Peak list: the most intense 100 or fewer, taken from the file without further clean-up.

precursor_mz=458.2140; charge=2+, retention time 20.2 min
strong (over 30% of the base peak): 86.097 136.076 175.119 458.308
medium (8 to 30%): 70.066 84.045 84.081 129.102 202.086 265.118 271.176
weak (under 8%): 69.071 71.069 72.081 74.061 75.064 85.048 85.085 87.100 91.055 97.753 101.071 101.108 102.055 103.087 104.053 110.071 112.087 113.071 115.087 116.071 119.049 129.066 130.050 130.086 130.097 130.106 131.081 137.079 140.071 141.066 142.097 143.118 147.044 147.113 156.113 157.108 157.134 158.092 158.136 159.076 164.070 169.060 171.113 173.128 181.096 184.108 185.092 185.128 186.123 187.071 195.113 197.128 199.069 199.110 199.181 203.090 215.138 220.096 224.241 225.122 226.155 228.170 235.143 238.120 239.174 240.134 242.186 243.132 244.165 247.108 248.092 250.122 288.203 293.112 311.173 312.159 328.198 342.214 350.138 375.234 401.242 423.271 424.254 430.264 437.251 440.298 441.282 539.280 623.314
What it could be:
- YEGEYVR (likely)
Assignments: 175.12 y1, 437.25 y3, 623.31 y5, 312.16 y5^2, 293.11 b2, 350.14 b3, 157.11 y1-H2O, 158.09 y1-NH3, 265.12 a2, 159.08 int. EG-CO, 169.06 int. EG-H2O, 187.07 int. EG, 72.08 imm. V, 84.05 imm. E-H2O, 102.06 imm. E, 112.09 imm. R-NH3, 136.08 imm. Y, 85.05 imm. E-H2O iso1, 137.08 imm. Y iso1

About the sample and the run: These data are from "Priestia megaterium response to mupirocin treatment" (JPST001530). The material is from Priestia megaterium NBRC 15308 = ATCC 14581. Sample conditions: strain: NBRC 15308 (ATCC 14581). The digestion used trypsin. Spectra from Q Exactive.